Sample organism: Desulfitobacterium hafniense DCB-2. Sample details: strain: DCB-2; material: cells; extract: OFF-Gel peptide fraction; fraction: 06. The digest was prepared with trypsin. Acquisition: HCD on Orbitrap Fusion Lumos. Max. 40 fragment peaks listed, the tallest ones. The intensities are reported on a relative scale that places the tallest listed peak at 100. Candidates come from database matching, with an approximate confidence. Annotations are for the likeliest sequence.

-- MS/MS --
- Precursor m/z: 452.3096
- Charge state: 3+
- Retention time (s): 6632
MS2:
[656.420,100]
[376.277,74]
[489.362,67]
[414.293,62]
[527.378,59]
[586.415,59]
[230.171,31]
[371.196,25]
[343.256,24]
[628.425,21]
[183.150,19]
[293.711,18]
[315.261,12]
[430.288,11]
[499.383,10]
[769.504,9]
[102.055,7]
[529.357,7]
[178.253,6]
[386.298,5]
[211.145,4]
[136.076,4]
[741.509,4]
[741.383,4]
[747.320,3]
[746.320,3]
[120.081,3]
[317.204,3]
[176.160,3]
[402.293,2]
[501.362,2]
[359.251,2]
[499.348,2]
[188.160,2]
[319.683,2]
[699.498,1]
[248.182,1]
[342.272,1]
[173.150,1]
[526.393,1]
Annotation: [(102.055, "immonium E"), (183.150, "int(LP-CO)"), (211.145, "int(LP)"), (230.171, "cleaved tag"), (293.711, "y3++"), (315.261, "a1"), (343.256, "b1"), (359.251, "y1-NH3"), (376.277, "y1"), (386.298, "a2"), (414.293, "b2"), (489.362, "y2"), (499.383, "a3"), (527.378, "b3"), (586.415, "y3"), (628.425, "a4"), (656.420, "b4"), (699.498, "y4"), (741.509, "a5"), (769.504, "b5")]
Peptide: (+229.16)-IALELPLK(+229.16) (secure, 99%)
Modifications: a TMT 6/10/11-plex tag on the N-terminus and a TMT 6/10/11-plex tag on K8
Elemental formula: C59[13C]8H117N11[15N]2O15
Matched intensity: 87%
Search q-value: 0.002
Order taken from the database: none